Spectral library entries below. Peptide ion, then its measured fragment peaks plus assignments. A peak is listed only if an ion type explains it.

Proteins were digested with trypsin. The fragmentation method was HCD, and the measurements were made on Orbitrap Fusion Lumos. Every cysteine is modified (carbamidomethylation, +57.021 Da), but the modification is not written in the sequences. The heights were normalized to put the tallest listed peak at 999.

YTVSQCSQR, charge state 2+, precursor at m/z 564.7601
136.0763=253 [imm Y]
175.1198=38 [y1]
187.1077=35 [internal VS]
237.1243=295 [a2]
247.1087=214 [b2-H2O]
265.1196=241 [b2]
303.1781=39 [y2]
330.6508=42 [y5-H2O++]
346.1775=133 [b3-H2O]
383.1699=32 [y6++]
390.2126=51 [y3]
432.7031=47 [y7++]
550.2440=184 [y4]
555.7582=86 [parent-H2O++]
661.2676=35 [y5-NH3]
678.3014=187 [y5]
747.3182=34 [y6-H2O]
748.3058=57 [y6-NH3]
765.3344=999 [y6]
846.3958=31 [y7-H2O]
864.4014=718 [y7]
965.4530=239 [y8]
Confidence: firm

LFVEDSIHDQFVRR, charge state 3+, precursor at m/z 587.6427
120.0813=140 [imm F]
173.1286=11 [internal SI-CO]
175.1204=36 [y1]
201.1235=24 [internal SI]
229.1186=15 [internal VE]
233.1656=330 [a2]
261.1605=161 [b2]
353.2112=17 [y5++]
479.2563=22 [y7++]
500.9260=25 [y12+++]
535.7953=12 [y8++]
549.9487=13 [y13+++]
579.3141=176 [y9++]
636.8279=159 [y10++]
692.3453=48 [y11-H2O++]
692.8370=58 [y11-NH3++]
701.3493=382 [y11++]
705.4184=70 [y5]
741.8785=33 [y12-H2O++]
742.3714=67 [y12-NH3++]
750.8837=999 [y12++]
803.4213=12 [y6-NH3]
824.4182=288 [y13++]
Confidence: firm

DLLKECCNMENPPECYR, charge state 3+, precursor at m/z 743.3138
175.1186=52 [y1]
201.1243=266 [a2]
229.1190=235 [b2]
342.2045=63 [b3]
362.6609=69 [y5++]
375.1325=40 [internal NME]
411.1856=842 [y6++]
498.2058=48 [y3]
517.2293=63 [b8++]
581.3381=45 [b5-H2O]
582.7476=71 [b9++]
627.2571=67 [y4]
724.3091=532 [y5]
759.3708=54 [b6]
821.3649=999 [y6]
919.3998=62 [b7]
935.4106=581 [y7]
943.8647=45 [y14++]
1016.4150=69 [b8-NH3]
1033.4402=206 [b8]
1064.4524=161 [y8]
1164.4788=80 [b9]
1293.5255=81 [b10]
1407.5721=143 [b11]
Confidence: firm

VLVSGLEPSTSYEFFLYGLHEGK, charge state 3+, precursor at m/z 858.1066
120.0813=420 [imm F]
136.0765=105 [imm Y]
147.1134=82 [y1]
185.1655=498 [a2]
187.1082=86 [y2-NH3]
213.1605=724 [b2]
312.2286=113 [b3]
387.1855=148 [internal SGLE]
470.2379=162 [y4]
640.3406=174 [y6]
803.3978=213 [y7]
916.4899=200 [y8]
937.9586=768 [y16++]
938.4581=999 [y16++ isotope]
993.4680=101 [y17-H2O++]
993.9664=165 [y17-NH3++]
1002.4877=127 [y17++]
1063.5585=198 [y9]
1122.5435=100 [y20-NH3++]
1131.0521=293 [y20++]
1131.5491=577 [y20++ isotope]
1180.5728=240 [y21++]
1339.6528=188 [y11]
1589.7452=142 [y13]
Confidence: firm

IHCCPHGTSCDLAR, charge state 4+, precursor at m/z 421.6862
110.0718=704 [imm H]
133.0426=96 [imm C(cam)]
175.1198=371 [y1]
223.1550=106 [a2]
229.1290=114 [y2-NH3]
246.1570=999 [y2]
251.1514=429 [b2]
359.2410=563 [y3]
403.1629=94 [b6++]
411.1823=85 [b3]
431.6754=117 [b7++]
456.2599=119 [y4-H2O]
473.1976=65 [b8-H2O++]
474.2687=389 [y4]
482.1999=167 [b8++]
516.7133=171 [b9-H2O++]
525.7184=121 [b9++]
663.2499=159 [b11++]
Confidence: firm